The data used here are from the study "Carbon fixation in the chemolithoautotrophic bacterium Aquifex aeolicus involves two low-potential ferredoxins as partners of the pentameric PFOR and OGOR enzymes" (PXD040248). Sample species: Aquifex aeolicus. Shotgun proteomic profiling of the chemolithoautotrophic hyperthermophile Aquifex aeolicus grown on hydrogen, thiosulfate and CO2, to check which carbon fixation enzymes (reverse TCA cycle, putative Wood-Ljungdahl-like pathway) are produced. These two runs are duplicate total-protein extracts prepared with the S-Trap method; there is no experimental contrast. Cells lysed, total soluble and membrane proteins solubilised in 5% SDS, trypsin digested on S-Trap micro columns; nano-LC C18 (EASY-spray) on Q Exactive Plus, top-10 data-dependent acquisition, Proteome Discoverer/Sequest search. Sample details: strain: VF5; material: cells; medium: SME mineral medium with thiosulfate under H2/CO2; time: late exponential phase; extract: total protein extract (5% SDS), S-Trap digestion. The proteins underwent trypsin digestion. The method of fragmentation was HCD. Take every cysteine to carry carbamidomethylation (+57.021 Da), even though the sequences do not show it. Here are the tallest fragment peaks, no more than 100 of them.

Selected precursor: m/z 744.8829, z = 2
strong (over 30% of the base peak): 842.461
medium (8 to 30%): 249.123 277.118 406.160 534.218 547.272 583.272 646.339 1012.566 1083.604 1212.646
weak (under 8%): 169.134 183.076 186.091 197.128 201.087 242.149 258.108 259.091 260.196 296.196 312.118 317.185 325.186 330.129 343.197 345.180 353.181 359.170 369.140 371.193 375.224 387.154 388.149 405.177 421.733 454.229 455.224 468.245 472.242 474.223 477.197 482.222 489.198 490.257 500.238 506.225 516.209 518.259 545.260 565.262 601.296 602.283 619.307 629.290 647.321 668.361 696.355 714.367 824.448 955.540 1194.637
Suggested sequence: FEEAGIPVVGDDIK (99%)
Chemical formula: C67H105N15O23; Mass error: +0.3 ppm; Intensity explained: 81%; Bonds covered: 9 of 13; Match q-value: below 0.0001; Neutral mass: 1487.751 Da
Assigned peaks:
  842.46 y8
  277.12 b2
  249.12 a2
  1012.57 y10
  583.27 int(PVVGDD)
  646.34 y6
  406.16 b3
  547.27 y5
  1083.60 y11
  1212.65 y12
  534.22 b5
  955.54 y9
  258.11 int(EAG)
  468.25 int(PVVGD)
  260.20 y2
  259.09 int(EE)
  330.13 int(EEA)
  824.45 y8-H2O
  472.24 y4-H2O
  197.13 int(PV)
  477.20 b4
  506.23 a5
  375.22 y3
  312.12 int(EEA-H2O)
  1194.64 y12-H2O
  371.19 int(EAGI)
  296.20 int(PVV)
  242.15 int(AGI)
  421.73 y8++
  388.15 b3-H2O
  169.13 int(PV-CO)
  516.21 b5-H2O
  201.09 int(EA)
  629.29 b6-H2O
  183.08 int(EA-H2O)